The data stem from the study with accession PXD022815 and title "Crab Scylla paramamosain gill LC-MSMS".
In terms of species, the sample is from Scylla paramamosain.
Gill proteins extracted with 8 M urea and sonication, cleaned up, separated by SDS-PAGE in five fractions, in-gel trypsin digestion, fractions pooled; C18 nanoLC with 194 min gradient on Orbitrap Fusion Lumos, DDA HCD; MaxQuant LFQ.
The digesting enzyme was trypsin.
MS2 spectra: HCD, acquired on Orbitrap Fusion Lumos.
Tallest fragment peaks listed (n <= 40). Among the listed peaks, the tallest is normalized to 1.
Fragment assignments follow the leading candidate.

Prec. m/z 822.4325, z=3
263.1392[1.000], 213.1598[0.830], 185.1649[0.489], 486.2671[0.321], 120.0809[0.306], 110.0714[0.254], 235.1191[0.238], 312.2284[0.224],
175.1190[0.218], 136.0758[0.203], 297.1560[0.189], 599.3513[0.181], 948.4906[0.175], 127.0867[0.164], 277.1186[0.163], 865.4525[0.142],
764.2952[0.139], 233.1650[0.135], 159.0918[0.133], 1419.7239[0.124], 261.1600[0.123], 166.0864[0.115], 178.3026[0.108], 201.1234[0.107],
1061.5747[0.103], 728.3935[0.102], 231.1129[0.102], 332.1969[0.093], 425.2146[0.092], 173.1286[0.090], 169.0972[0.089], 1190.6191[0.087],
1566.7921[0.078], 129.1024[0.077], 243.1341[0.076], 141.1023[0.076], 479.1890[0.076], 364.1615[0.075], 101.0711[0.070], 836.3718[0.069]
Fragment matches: y1 (175.12), y4 (486.27), y5 (599.35), y6 (728.39), y7 (865.45), b2 (213.16), b3 (312.23), y8-CH4SO (948.49), y9-CH4SO (1061.57), y10-CH4SO (1190.62), y12-CH4SO (1419.72), y13-CH4SO (1566.79), a2 (185.16), int PA-CO (141.10), int PA (169.10), int EI (243.13), int PAQ (297.16), int PAQQ (425.21), Q immonium (101.07), H immonium (110.07), F immonium (120.08)
Likeliest peptide: VLVVPAQQFTQEIM[+15.9949]HELPVDR
P(correct): 85%
Also possible: other - 15%
Mods: oxidation on M14 | Formula: C110H177N29O33S | Calculated monoisotopic mass: 2464.2784 Da | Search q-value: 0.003 | From protein: Laminin subunit alpha (O3P69_010835, A0AAW0TGI6) | Location: 1323-1343 | Species: Scylla paramamosain | Cleavage: one end was not made by the enzyme | Order not shown by the fragments: V1-L2, V4-M14, P18-D20